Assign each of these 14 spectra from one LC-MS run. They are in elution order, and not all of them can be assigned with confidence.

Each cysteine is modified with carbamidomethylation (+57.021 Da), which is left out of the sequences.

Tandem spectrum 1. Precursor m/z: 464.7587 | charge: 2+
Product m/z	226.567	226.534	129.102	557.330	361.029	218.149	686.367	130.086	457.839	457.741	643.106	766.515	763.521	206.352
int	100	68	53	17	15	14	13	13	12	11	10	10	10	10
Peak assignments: 129.102 = y1-H2O | 130.086 = y1-NH3 | 218.149 = y2 | 557.330 = y5 | 686.367 = y6
Hits:
1. GGKEPLEAK (very likely, 90%)
Organism: Fervidobacterium changbaicum

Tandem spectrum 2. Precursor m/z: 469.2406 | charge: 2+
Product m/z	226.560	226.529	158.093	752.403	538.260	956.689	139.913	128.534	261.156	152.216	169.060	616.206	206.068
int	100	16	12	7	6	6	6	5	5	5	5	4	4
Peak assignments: 158.093 = a2 | 169.060 = b2-NH3 | 261.156 = y2 | 538.260 = y4 | 752.403 = y6
Hits:
1. NATIYNNK (very likely, 90%)
Organism: Fervidobacterium changbaicum

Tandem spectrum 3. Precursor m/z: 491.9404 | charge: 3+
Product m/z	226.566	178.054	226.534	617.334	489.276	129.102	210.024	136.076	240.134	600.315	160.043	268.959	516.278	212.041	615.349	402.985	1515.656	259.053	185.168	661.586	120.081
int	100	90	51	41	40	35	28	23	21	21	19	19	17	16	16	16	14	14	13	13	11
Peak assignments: 129.102 = y1-H2O | 136.076 = Imm-Y | 240.134 = b2 | 489.276 = y4 | 516.278 = b4 | 600.315 = y5-NH3 | 615.349 = b5 | 617.334 = y5
Hits:
1. (pyro)-QKYIVEIQGERK (very likely, 90%)
Organism: Fervidobacterium changbaicum

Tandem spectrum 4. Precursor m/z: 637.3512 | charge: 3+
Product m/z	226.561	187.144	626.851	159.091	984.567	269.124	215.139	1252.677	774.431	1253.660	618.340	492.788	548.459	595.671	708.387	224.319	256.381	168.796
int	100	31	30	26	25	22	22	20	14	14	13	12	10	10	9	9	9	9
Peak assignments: 159.091 = Imm-W | 187.144 = a2 | 215.139 = b2 | 269.124 = int PGN | 492.788 = y9^2 | 618.340 = y12-NH3^2 | 626.851 = y12^2 | 774.431 = y7 | 984.567 = y9 | 1252.677 = y12
Hits:
1. ITISGWPGNPIEEGAIKK (toss-up, 60%)
2. anything else (toss-up, 40%)

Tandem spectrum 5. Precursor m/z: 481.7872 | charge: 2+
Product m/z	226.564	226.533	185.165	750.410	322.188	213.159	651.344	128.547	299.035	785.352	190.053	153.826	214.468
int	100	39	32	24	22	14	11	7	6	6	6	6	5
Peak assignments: 185.165 = a2 | 213.159 = b2 | 322.188 = y2 | 651.344 = y5 | 750.410 = y6
Hits:
1. VIVTLDFR (very likely, 90%)
Organism: Fervidobacterium changbaicum

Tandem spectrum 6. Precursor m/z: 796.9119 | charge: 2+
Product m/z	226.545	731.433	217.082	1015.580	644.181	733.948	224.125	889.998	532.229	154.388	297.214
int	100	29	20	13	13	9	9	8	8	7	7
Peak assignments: 217.082 = b2 | 731.433 = y7 | 1015.580 = y10
Hits:
1. TDVDFGNLPSLSSIK (toss-up, 60%)
2. anything else (toss-up, 40%)

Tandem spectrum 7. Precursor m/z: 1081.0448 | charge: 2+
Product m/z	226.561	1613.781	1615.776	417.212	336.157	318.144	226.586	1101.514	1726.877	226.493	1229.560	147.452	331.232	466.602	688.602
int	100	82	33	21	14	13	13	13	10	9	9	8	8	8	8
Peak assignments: 318.144 = b3-H2O | 336.157 = b3 | 417.212 = b4-H2O | 1101.514 = y9 | 1229.560 = y10 | 1613.781 = y14 | 1726.877 = y15
Hits:
1. YATVLPSTVQGLETSEYFR (very likely, 90%)
Organism: Fervidobacterium changbaicum

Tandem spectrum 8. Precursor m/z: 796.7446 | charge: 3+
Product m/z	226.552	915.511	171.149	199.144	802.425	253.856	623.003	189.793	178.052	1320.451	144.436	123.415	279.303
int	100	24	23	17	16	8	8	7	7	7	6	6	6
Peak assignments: 171.149 = a2 | 199.144 = b2 | 802.425 = y7 | 915.511 = y8
Hits:
1. VVFTTYSETSTGTVIDLENIAK (toss-up, 60%)
2. anything else (toss-up, 40%)

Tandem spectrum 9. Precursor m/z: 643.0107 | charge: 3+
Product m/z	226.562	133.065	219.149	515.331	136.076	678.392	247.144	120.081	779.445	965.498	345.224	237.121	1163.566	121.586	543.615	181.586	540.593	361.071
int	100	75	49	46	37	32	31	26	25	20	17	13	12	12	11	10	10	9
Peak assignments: 120.081 = Imm-F | 136.076 = Imm-Y | 219.149 = a2 | 247.144 = b2 | 345.224 = y3 | 515.331 = y5 | 678.392 = y6 | 779.445 = y7 | 965.498 = y9 | 1163.566 = y11-H2O
Hits:
1. FVISSVIDTGETYGIAVR (very likely, 90%)
Organism: Fervidobacterium changbaicum

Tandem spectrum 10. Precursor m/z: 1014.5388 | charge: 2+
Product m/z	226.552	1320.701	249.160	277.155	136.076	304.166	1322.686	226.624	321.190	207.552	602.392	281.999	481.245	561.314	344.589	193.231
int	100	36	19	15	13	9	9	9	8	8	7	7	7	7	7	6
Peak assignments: 136.076 = Imm-Y | 249.160 = a2 | 277.155 = b2 | 304.166 = int FGV | 481.245 = b4 | 602.392 = y6 | 1320.701 = y12
Hits:
1. YIFGVQPDYTLEGTLIAK (toss-up, 60%)
2. anything else (toss-up, 40%)

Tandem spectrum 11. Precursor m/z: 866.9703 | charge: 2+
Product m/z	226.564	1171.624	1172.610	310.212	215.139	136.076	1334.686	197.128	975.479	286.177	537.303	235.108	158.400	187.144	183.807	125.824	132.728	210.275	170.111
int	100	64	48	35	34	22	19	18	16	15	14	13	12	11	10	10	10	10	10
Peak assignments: 136.076 = Imm-Y | 187.144 = a2 | 197.128 = b2-H2O | 215.139 = b2 | 235.108 = int AY | 286.177 = y3-NH3 | 310.212 = b3-H2O | 537.303 = y5 | 975.479 = y9 | 1171.624 = y11 | 1334.686 = y12
Hits:
1. ITIAYPVFGSFYAGVK (very likely, 85%)
2. anything else (long shot, 15%)
Organism: Fervidobacterium changbaicum

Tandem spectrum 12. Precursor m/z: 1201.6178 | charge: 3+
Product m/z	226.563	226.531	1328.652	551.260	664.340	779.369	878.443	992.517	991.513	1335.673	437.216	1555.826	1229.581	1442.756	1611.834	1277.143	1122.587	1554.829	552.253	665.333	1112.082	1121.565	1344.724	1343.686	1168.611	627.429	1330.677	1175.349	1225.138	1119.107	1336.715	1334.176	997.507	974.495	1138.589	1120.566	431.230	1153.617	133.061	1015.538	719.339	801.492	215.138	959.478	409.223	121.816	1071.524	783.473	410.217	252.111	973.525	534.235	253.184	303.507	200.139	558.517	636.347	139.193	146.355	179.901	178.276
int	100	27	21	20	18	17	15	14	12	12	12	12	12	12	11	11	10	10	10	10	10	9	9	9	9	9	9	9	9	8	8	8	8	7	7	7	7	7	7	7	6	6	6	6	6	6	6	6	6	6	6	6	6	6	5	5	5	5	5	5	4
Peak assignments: 133.061 = y1 | 215.138 = b2 | 431.230 = b4-H2O | 1071.524 = b10 | 1229.581 = b12 | 1328.652 = b13 | 1554.829 = b15 | 1555.826 = b29^2 | 1611.834 = b16
Hits:
1. TIAYAIHADDTGVILGPSFVVKPSVFYTFTTGTN (toss-up, 60%)
2. anything else (toss-up, 40%)

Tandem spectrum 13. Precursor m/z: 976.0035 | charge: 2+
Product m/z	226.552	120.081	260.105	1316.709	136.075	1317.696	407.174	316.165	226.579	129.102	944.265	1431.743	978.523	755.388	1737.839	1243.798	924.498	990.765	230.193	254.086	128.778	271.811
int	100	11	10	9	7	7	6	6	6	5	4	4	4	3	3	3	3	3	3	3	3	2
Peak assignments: 120.081 = Imm-F | 129.102 = y1-H2O | 260.105 = b2 | 407.174 = b3 | 978.523 = y10 | 1316.709 = y13 | 1431.743 = y14
Hits:
1. VCFIDPLQGTALAEFAAK (very likely, 90%)
Organism: Fervidobacterium changbaicum

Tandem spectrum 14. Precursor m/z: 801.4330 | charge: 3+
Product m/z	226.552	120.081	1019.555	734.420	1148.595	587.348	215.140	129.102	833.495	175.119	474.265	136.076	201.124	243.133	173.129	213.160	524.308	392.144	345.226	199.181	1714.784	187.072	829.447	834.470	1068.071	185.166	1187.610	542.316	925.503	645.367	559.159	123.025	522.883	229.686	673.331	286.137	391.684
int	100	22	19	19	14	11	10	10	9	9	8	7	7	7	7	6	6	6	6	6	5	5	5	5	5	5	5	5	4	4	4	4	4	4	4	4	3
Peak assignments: 120.081 = Imm-F | 175.119 = y1 | 185.166 = a2 | 213.160 = b2 | 286.137 = int GDI | 345.226 = y3 | 474.265 = y4 | 524.308 = b5-H2O | 542.316 = b5 | 587.348 = y5 | 734.420 = y6 | 833.495 = y7 | 1019.555 = y9 | 1148.595 = y10
Hits:
1. VLSIEIGGTVGDIEGEVFLEAVR (very likely, 90%)
Organism: Fervidobacterium changbaicum

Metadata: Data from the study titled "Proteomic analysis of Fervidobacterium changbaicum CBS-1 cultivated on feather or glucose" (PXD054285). Sample: Fervidobacterium changbaicum. Sample details: strain: CBS-1; genome: CP026721. The protein sample was treated with trypsin for digestion. MS instrument: Orbitrap Exploris 480.